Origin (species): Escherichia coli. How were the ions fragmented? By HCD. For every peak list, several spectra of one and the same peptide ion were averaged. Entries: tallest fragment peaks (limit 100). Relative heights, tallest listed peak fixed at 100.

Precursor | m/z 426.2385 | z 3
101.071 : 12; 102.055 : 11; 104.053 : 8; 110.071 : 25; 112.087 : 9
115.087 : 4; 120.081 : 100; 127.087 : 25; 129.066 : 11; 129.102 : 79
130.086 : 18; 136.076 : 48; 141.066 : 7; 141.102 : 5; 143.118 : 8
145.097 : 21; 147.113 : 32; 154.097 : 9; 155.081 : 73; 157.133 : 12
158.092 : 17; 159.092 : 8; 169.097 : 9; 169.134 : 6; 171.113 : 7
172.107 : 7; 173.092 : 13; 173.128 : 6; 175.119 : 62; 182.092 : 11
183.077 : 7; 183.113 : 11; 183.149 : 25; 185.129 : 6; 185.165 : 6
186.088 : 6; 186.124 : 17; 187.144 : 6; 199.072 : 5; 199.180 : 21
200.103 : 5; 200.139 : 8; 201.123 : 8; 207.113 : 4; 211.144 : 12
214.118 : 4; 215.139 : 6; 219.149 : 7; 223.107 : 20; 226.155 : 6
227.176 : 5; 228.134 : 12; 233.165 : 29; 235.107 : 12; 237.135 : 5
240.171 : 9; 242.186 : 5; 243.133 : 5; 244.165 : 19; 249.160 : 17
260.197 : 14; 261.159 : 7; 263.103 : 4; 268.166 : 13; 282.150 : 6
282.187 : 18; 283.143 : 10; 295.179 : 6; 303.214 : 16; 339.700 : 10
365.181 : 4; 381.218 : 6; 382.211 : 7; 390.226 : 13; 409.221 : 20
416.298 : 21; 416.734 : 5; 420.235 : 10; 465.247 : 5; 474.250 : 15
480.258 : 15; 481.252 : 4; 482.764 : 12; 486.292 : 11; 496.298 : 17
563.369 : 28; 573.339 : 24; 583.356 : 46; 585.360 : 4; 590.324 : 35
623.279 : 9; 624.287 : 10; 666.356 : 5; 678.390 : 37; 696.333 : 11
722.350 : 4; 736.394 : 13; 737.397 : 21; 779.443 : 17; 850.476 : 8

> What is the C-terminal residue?
That is arginine (R).

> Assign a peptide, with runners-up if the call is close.
QALNATDFLKR
Assignment confidence: almost certain

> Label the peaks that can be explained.
ion	m/z
y1 +R	175.12
y2 +K	303.21
y3 +L	416.30
y4 +F	563.37
y4(2+)	282.19
y5 +D	678.39
y5(2+)	339.70
y6 +T	779.44
y6(2+)	390.23
y7 +A	850.48
y8(2+) +N	482.76
b2 +QA	200.10
y1-NH3	158.09
y3-NH3(2+)	200.14
y6-H2O(2+)	381.22
y7-H2O(2+)	416.73
y8-NH3(2+)	474.25
b2-H2O	182.09
b2-NH3	183.08
b3-H2O	295.18
b4-H2O	409.22
b5-H2O	480.26
b7-H2O	696.33
a1	101.07
a2	172.11
prec-H2O(3+)	420.24
immonium R-NH3	112.09
immonium F	120.08

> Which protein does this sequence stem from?
Exopolyphosphatase (ppx, P0AFL6), residues 94 to 104.

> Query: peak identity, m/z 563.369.
mz=563.369; ion=y4; description=the last 4 residues (FLKR), charge 1+

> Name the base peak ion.
You are looking at immonium F at m/z 120.081, which corresponds to the immonium ion of phenylalanine.